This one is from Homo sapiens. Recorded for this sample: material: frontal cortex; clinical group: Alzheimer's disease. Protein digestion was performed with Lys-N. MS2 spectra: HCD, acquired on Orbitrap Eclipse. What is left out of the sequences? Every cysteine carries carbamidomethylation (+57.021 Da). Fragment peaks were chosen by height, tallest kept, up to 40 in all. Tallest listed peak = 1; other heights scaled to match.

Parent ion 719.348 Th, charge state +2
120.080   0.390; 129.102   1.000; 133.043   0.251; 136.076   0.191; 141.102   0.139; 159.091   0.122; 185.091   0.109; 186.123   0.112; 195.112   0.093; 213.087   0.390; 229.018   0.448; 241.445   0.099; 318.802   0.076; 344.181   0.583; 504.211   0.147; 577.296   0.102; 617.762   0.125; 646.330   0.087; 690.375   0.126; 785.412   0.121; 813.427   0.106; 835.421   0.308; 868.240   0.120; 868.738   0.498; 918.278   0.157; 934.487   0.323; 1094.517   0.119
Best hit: KTIEEYAVCPDL
ID confidence: 90%
Formula: C63H100N14O22S
Calculated mass: 1436.6857 Da
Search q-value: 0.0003
Taxon: Homo sapiens
Measured neutral mass: 1436.681 Da
Fragment matches: imm. C(cam) = 133.043 | imm. Y = 136.076 | y3 = 344.181 | y4 = 504.211 | b7 = 835.421 | b8 = 934.487 | b9 = 1094.517